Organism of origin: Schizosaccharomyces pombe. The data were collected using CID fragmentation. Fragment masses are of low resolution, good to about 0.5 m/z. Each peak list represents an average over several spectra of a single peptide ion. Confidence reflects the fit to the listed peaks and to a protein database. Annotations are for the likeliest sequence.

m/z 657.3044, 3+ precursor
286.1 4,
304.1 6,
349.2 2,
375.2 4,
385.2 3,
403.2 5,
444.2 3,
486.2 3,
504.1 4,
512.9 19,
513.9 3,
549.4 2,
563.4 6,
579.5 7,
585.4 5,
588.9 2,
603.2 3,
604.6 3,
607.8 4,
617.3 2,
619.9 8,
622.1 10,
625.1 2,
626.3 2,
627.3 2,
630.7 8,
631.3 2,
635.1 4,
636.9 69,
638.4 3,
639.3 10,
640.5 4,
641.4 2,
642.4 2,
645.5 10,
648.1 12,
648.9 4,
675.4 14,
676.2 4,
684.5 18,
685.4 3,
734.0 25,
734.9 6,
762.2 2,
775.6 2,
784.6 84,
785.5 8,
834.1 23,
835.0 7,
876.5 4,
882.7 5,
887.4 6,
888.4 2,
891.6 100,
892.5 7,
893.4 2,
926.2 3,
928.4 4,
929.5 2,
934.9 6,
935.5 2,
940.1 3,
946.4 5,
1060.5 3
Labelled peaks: y3 at 349.2; y6 at 675.4; y8 at 887.4; y9^2 at 512.9; y10^2 at 563.4; y11^2 at 619.9; y12^2 at 684.5; y13^2 at 734.0; y14^2 at 784.6; y15^2 at 834.1; y16^2 at 891.6; y17^2 at 934.9; b3 at 304.1; b4 at 403.2; b6 at 603.2; b9 at 946.4; b12^2 at 648.1; b3-H2O at 286.1; b4-H2O at 385.2; b5-H2O at 486.2; b12-H2O^2 at 639.3; y8 M+1 at 888.4
Putative peptide: TSDVTVELTHPDPNDSDK, 99%
Monoisotopic mass: 1968.8912 Da | Bonds covered: 12 of 17 | Protein match: Elongation factor Tu, mitochondrial (tuf1, Q9Y700) | Location: 377-394 | Species: Schizosaccharomyces pombe